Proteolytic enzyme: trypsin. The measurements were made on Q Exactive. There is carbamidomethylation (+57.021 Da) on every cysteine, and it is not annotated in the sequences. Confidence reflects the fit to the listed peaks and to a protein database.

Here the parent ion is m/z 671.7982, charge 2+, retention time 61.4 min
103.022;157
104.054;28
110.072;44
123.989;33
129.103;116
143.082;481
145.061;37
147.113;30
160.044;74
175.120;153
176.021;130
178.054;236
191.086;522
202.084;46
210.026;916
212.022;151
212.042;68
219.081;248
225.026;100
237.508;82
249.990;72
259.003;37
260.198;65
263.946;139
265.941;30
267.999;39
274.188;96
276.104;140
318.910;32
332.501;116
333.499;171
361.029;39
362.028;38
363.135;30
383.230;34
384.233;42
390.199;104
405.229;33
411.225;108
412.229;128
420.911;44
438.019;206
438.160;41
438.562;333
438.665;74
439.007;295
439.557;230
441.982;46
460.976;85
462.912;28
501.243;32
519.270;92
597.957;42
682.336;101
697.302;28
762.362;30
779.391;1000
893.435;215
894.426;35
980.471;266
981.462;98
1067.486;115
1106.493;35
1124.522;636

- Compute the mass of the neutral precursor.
  The neutral mass is 1341.582 Da, from (m/z − 1.00728) × 2.

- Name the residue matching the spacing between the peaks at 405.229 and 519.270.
  The gap equals 114.041 and corresponds to asparagine (N), which has a residue mass of 114.043.

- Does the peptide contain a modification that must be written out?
  No, nothing to report.

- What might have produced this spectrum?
  SMGSSNPYNMVR
Confidence: confident, 99%
Runners-up: none found

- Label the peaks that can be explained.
  104.054	Imm-M
145.061	internal GS
175.120	y1
191.086	a2
202.084	internal SN
219.081	b2
274.188	y2
276.104	b3
363.135	b4
390.199	y6(2+)
405.229	y3
519.270	y4
682.336	y5
762.362	y6-17
779.391	y6
893.435	y7
980.471	y8
1067.486	y9
1124.522	y10

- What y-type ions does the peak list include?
  y1, y2, y3, y4, y5, y6, y7, y8, y9 and y10.

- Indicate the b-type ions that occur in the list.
  b2, b3 and b4.

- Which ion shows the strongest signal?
  That peak, m/z 779.391, is y6: the last 6 residues (PYNMVR), charge 1+.